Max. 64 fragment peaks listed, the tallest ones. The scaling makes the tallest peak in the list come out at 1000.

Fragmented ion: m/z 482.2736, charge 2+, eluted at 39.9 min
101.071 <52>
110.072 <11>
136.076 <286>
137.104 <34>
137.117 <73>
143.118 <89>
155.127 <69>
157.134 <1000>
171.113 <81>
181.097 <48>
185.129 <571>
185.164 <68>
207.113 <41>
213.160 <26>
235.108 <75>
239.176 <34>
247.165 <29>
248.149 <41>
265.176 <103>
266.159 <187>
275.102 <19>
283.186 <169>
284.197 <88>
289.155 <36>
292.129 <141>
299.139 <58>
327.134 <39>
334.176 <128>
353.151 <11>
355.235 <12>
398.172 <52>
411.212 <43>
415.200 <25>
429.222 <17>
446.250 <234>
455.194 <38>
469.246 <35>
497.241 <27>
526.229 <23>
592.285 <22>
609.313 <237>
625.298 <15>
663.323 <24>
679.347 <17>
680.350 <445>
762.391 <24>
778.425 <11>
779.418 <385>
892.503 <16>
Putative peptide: ALVAYYQK(+8.01) (0.99)
Modified residues: a heavy SILAC label on K8
Intensity explained: 92%
Backbone bonds with an ion: 7 of 7
From protein: Small ribosomal subunit protein uS9 (RPS16, P62249)
Order taken from the database: none
Peak labels: [(101.071, "imm Q"), (136.076, "imm Y"), (137.117, "y1-H2O"), (143.118, "internal VA-CO"), (155.127, "y1"), (157.134, "a2"), (171.113, "internal VA"), (185.129, "b2"), (185.164, "internal LV-CO"), (207.113, "internal AY-CO"), (213.160, "internal LV"), (235.108, "internal AY"), (265.176, "y2-H2O"), (266.159, "y2-NH3"), (283.186, "y2"), (284.197, "b3"), (292.129, "internal YQ"), (299.139, "internal YY-CO"), (327.134, "internal YY"), (334.176, "internal VAY"), (355.235, "b4"), (398.172, "internal AYY"), (429.222, "y3-NH3"), (446.250, "y3"), (455.194, "internal YYQ"), (497.241, "internal VAYY"), (526.229, "internal AYYQ"), (592.285, "y4-NH3"), (609.313, "y4"), (663.323, "y5-NH3"), (680.350, "y5"), (762.391, "y6-NH3"), (779.418, "y6"), (892.503, "y7")]

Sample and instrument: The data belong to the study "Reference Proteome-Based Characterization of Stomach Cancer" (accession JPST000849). Sample from Homo sapiens. Recorded for this sample: strain: SNU-1; material: cells; health: stomach cancer; fraction: fraction 7. Digestion enzyme: trypsin. Instrument = Q Exactive; fragmentation = HCD.